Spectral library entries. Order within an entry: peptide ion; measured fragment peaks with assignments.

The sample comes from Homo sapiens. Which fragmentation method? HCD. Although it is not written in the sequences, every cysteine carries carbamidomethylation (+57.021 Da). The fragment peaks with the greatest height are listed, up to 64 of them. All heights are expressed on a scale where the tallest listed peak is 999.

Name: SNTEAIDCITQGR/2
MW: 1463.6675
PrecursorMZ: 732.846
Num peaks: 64
110.072 58
115.087 34
120.081 121
129.103 143
130.087 56
137.117 35
138.055 80
147.113 113
157.061 32
157.076 120
168.066 36
174.088 32 a2
175.119 136 y1
181.140 33
185.056 33 b2-NH3
185.072 119
185.165 34
201.124 112
202.083 280 b2
203.103 62 internal-TE-CO
204.087 73
213.087 89 internal-TE-H2O
215.139 55 internal-IT
216.099 70 internal-NT
231.098 138 internal-TE
232.141 164 y2
244.130 34
248.161 31
268.093 65
284.125 72 internal-TEA-H2O
285.120 126 b3-H2O
302.135 153 internal-TEA
303.130 162 b3
314.115 34
360.199 135 y3
396.152 72
414.163 130 b4-H2O
415.145 30 b4-NH3
432.174 61 b4
461.248 300 y4
467.190 59
468.173 63
485.201 212 b5-H2O
486.182 58 b5-NH3
503.210 131 b5
505.293 84
509.281 96
555.259 37
571.274 32
574.333 116 y5
623.300 67 y11-H2O^2
644.891 78
651.009 62
655.152 31
655.214 173
687.344 71
693.364 150
734.459 163
832.363 35 y7-NH3
849.391 999 y7
962.476 594 y8
1033.513 598 y9
1162.555 245 y10
1263.600 118 y11
Confidence: 99%

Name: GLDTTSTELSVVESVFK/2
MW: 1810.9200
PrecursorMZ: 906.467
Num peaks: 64
120.081 268 immonium F
129.102 194 y1-H2O
130.086 125 y1-NH3
143.118 538 a2
147.113 238 y1
171.076 87 internal-TS-H2O
171.113 525 b2
185.093 143 internal-TT-H2O
189.086 123 internal-TS
199.071 91 internal-DT-H2O
199.145 108 internal-VV
203.102 98 internal-TT
217.082 352 internal-DT
226.118 75
227.138 71
229.119 104 internal-LD
272.124 82
282.108 125
286.140 441 b3
294.181 430 y2
300.120 195
312.155 81 internal-LDT-H2O
330.165 73 internal-LDT
341.182 79
342.166 121
357.140 85
369.177 169 b4-H2O
373.172 112
375.152 70
387.189 397 b4
393.251 133 y3
425.203 79
452.214 134
460.237 78
470.226 373 b5-H2O
480.283 452 y4
488.241 112
539.245 149
557.258 140 b6-H2O
575.265 72 b6
583.305 97
609.325 456 y5
640.295 109
658.299 71 b7-H2O
680.360 68
708.394 517 y6
769.331 176
787.341 97 b8-H2O
807.460 337 y7
868.469 84
888.465 125
888.951 69
894.494 999 y8
897.466 106 prec-H2O^2
900.430 107 b9-H2O
1007.578 754 y9
1136.622 541 y10
1237.666 600 y11
1271.628 72
1288.673 104
1306.698 105 y12-H2O
1324.700 864 y12
1425.744 384 y13
1526.762 91
Confidence: 99%

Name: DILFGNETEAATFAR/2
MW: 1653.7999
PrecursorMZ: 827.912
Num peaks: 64
120.081 278 immonium F
130.065 27
136.076 219
141.102 23
159.092 114
169.133 31
175.119 98 y1
181.139 28
187.108 107
197.128 30
201.123 554 a2
205.097 31 internal-FG
215.102 128
215.139 28
229.118 661 b2
233.164 120 internal-LF-CO
242.768 35
243.133 24
244.092 30 internal-NE
246.156 32 y2
251.083 31
261.160 55 internal-LF
286.139 159
319.140 31 internal-FGN
336.100 110
342.203 296 b3
357.176 78
376.193 88
393.223 35 y3
455.177 71
475.266 24
494.271 103 y4
565.309 125 y5
636.346 210 y6
765.389 183 y7
770.346 25
771.376 25
831.419 29
840.422 23
866.436 387 y8
869.422 28
939.451 26
971.471 24
977.473 30 y9-H2O
981.494 71
982.497 82
995.474 203 y9
1072.509 90
1091.522 26
1096.525 30
1097.535 31
1109.523 217 y10
1148.525 28 y11-H2O
1149.512 74 y11-NH3
1166.543 999 y11
1172.591 23
1183.565 87
1184.565 160
1296.609 90
1297.647 77
1298.632 25
1313.610 543 y12
1368.668 26
1426.700 89 y13
Confidence: 99%

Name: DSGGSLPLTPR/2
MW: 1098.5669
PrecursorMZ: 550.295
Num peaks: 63
130.051 34
139.051 21
143.118 27
145.062 31 internal-SG
155.119 10
157.062 31
175.073 77 a2
175.120 53 y1
183.150 20 internal-LP-CO
184.072 19 internal-SGG-H2O
185.057 62 b2-H2O
197.057 19
202.084 41 internal-SGG
203.067 48 b2
211.145 22 internal-LP
212.140 30
230.078 25
242.079 62 b3-H2O
242.152 20
254.078 17
255.147 66 y2-NH3
269.162 42
271.105 31
271.131 15
272.173 129 y2
281.088 10
297.158 23
299.100 29 b4-H2O
310.141 23
311.102 26
312.194 26 internal-PLT
317.111 43 b4
329.195 17
356.195 25 y3-NH3
366.180 24
367.163 22
368.122 46
373.221 63 y3
384.188 22
385.176 28
386.133 79 b5-H2O
394.175 16
404.142 27 b5
407.158 17
436.186 22
453.212 33
454.200 18
464.184 10
471.222 22
481.207 43
486.303 30 y4
499.220 57 b6-H2O
539.332 74
565.348 49 y5-H2O
566.337 33 y5-NH3
583.360 999 y5
616.344 17
696.444 128 y6
729.429 16
783.478 75 y7
840.492 54 y8
857.484 23
897.521 93 y9
Confidence: 99%

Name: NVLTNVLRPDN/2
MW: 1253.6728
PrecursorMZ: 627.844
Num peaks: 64
120.081 66
127.086 63
129.102 34
141.102 89
147.112 26
169.097 109
175.118 22
185.164 24
186.123 999 a2
187.143 33 internal-LT-CO
213.087 112 internal-PD
214.118 551 b2
215.138 64 internal-LT
248.086 38 y2
251.100 27
268.164 28
272.169 29
298.154 33
309.190 39 b3-H2O
311.170 25 internal-LTN-H2O
315.165 43 internal-TNV
327.202 220 b3
329.179 26 internal-LTN
345.139 273 y3
410.237 27 b4-H2O
411.233 27
428.250 84 b4
439.231 27
483.298 24
484.214 40 y4-NH3
501.239 224 y4
512.284 53 y9-H2O^2
512.778 40 y9-NH3^2
524.281 24 b5-H2O
551.327 50
584.348 26
597.292 51 y5-NH3
614.325 377 y5
619.335 43
624.336 45 b6-NH3
641.361 71 b6
695.381 44 y6-H2O
696.367 32 y6-NH3
697.430 37
700.365 33
713.392 173 y6
745.874 37
746.374 40
796.431 67
799.440 73
810.408 89 y7-NH3
827.435 329 y7
882.545 26 a8
909.509 80
910.541 283 b8
911.457 115 y8-NH3
927.520 31
928.482 708 y8
938.460 33
1023.563 44 y9-H2O
1024.542 221 y9-NH3
1041.566 707 y9
1140.620 44
1150.618 27
Confidence: 99%